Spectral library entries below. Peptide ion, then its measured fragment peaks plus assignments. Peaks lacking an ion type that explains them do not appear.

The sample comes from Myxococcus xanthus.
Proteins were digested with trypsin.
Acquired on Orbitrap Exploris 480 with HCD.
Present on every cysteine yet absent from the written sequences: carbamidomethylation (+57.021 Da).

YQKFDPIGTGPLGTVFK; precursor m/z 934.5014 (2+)
264.131;0.04 <a2>
275.100;0.08 <b2-NH3>
276.169;0.04 <y2-H2O>
292.129;0.42 <b2>
294.181;0.16 <y2>
391.199;0.22 <int(KFD)>
393.248;0.04 <y3>
403.195;0.03 <b3-NH3>
420.226;0.09 <b3>
494.297;0.02 <y4>
519.254;0.04 <int(QKFD)>
549.282;0.05 <b4-H2O>
551.313;0.07 <y5>
567.295;0.23 <b4>
682.319;0.48 <b5>
738.385;0.03 <b14^2+>
761.445;0.06 <y7>
788.936;0.31 <y15^2+>
818.478;0.16 <y8>
844.446;0.04 <y16-NH3^2+>
852.950;0.04 <b16-NH3^2+>
892.459;0.11 <b7>
919.512;0.06 <y9>
925.500;0.08 <parent-H2O^2+>
925.993;0.11 <parent-NH3^2+>
958.526;0.03 <y10-H2O>
976.548;0.34 <y10>
1050.514;0.03 <b9>
1107.537;0.03 <b10>
1169.669;0.04 <y12-NH3>
1186.682;1.00 <y12>
1301.713;0.36 <y13>
1448.781;0.30 <y14>
1574.803;0.06 <b15>
1576.864;0.13 <y15>
Confidence in the match: very high

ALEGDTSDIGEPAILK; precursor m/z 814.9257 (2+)
260.197;0.33 <y2>
314.172;0.20 <b3>
373.281;0.14 <y3>
541.371;1.00 <y5>
670.414;0.12 <y6>
722.866;0.12 <y14^2+>
727.435;0.92 <y7>
779.406;0.12 <y15^2+>
840.523;0.50 <y8>
955.547;0.38 <y9>
1042.578;0.91 <y10>
1088.477;0.10 <b11>
1258.645;0.31 <y12>
1315.668;0.77 <y13>
1426.699;0.12 <y14-H2O>
1444.712;0.35 <y14>
Confidence in the match: very high

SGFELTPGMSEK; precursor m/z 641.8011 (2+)
292.129;0.21 <b3>
363.186;0.11 <y3>
390.199;0.04 <int(FEL)>
393.176;0.07 <a4>
403.160;0.05 <b4-H2O>
421.172;0.20 <b4>
502.194;0.05 <int(PGMSE)>
534.259;0.05 <b5>
617.290;0.05 <b6-H2O>
630.293;0.05 <y6-H2O>
635.297;0.05 <b6>
648.302;1.00 <y6>
714.357;0.15 <b7-H2O>
749.353;0.69 <y7>
771.379;0.63 <b8-H2O>
844.415;0.05 <y8-H2O>
862.431;0.48 <y8>
973.463;0.11 <y9-H2O>
991.479;0.27 <y9>
1138.536;0.05 <y10>
Confidence in the match: very high

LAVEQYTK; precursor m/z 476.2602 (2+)
270.144;0.04 <y4^2+>
284.196;0.04 <b3>
357.175;0.12 <int(VEQ)>
384.199;0.07 <y6^2+>
411.225;0.20 <y3>
467.255;0.14 <parent-H2O^2+>
521.272;0.08 <y4-H2O>
522.253;0.11 <y4-NH3>
539.283;0.16 <y4>
650.311;0.12 <y5-H2O>
668.323;0.51 <y5>
749.376;0.05 <y6-H2O>
767.393;1.00 <y6>
805.400;0.08 <b7>
838.428;0.82 <y7>
Confidence in the match: very high

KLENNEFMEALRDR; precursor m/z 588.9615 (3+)
315.688;0.11 <y5^2+>
353.216;0.03 <b3-H2O>
371.226;0.04 <b3>
429.221;0.02 <y3-NH3>
445.727;0.02 <y7^2+>
468.239;0.04 <b4-NH3>
519.265;0.13 <y8^2+>
542.294;0.04 <y4-NH3>
582.951;0.04 <parent-H2O^3+>
583.287;0.56 <parent-NH3^3+>
583.781;0.05 <y9^2+>
613.338;0.04 <y5-NH3>
640.808;0.12 <y10^2+>
689.313;0.03 <y11-NH3^2+>
697.828;0.31 <y11^2+>
728.354;0.05 <b6>
742.387;0.07 <y6-NH3>
753.342;0.11 <y12-H2O^2+>
753.839;0.15 <y12-NH3^2+>
762.349;1.00 <y12^2+>
795.879;0.07 <b13^2+>
810.379;0.07 <y13-NH3^2+>
818.890;1.00 <y13^2+>
873.416;0.05 <y7-NH3>
875.423;0.03 <b7>
Confidence in the match: very high

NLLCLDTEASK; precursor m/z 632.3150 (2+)
305.184;0.08 <y3>
324.192;0.06 <b3-NH3>
341.217;0.29 <b3>
462.214;0.04 <y8^2+>
518.754;0.06 <y9^2+>
535.271;0.15 <y5>
650.298;0.24 <y6>
745.376;0.04 <y7-H2O>
763.384;0.39 <y7>
923.411;1.00 <y8>
1018.491;0.05 <y9-H2O>
1036.492;0.87 <y9>
1149.571;0.05 <y10>
Confidence in the match: very high